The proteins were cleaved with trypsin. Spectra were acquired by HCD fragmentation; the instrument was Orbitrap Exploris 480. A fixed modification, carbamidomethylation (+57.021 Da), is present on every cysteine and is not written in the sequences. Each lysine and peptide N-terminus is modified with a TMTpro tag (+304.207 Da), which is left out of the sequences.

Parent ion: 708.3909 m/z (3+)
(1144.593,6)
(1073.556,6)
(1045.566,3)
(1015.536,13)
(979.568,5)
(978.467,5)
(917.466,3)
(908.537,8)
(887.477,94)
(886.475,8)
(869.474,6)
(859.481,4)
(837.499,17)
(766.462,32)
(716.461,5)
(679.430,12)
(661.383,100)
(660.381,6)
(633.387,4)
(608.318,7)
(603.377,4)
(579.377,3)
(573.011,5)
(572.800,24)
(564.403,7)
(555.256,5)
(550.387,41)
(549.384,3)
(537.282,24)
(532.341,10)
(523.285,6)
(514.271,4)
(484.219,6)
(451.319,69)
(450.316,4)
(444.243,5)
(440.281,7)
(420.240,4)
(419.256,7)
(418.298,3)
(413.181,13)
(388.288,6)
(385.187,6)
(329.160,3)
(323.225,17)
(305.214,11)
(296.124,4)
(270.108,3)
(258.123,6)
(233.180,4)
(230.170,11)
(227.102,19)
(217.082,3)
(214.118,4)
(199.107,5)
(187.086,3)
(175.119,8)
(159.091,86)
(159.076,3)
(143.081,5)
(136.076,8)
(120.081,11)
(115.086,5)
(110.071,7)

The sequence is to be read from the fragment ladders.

The precursor's neutral mass is 2122.151 Da, given m/z 708.3909 and charge 3+.

Starting from water plus a proton (19.018), the y series reads from the C-terminus:
y1 451.319: +432.301 = K(+304.21)
y2 550.387: +99.068 = V
y3 679.430: +129.043 = E
y4 766.462: +87.032 = S
y5 837.499: +71.037 = A
y6 908.537: +71.038 = A
y7 979.568: +71.031 = A
Gap from the last y ion to MH+: 1143.59 = a gap, left open

Starting from a proton (1.007), the b series reads from the N-terminus:
b1 419.256: +418.249 = N with the terminal +304.21
b2 532.341: +113.085 = L/I
b3 661.383: +129.042 = E
b5 887.477: +226.094 = a gap (could be E + P, in either order)
b6 1073.556: +186.079 = W
b7 1144.593: +71.037 = A

That gives NLE[226.094]WAAAASEVK; these steps do not settle the rest. L stands for leucine or isoleucine, which have the same mass.

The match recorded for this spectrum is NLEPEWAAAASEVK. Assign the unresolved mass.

PE accounts for the 226.094 gap (calc. 226.095).
The whole peptide comes to 2122.156 Da, against 2122.151 measured.

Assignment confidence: 99%
Fragment matches:
115.086 internal AA-CO
143.081 internal AA
159.076 internal AS
159.091 imm. W
199.107 internal EP-CO
214.118 internal AAA
217.082 internal SE
227.102 internal EP
258.123 internal WA
305.214 cleaved tag
329.160 internal WAA
413.181 internal PEW
419.256 b1
451.319 y1
484.219 internal PEWA
532.341 b2
550.387 y2
555.256 internal PEWAA
633.387 a3
661.383 b3
679.430 y3
766.462 y4
837.499 y5
859.481 a5
869.474 b5-H2O
887.477 b5
908.537 y6
979.568 y7
1045.566 a6
1073.556 b6
1144.593 b7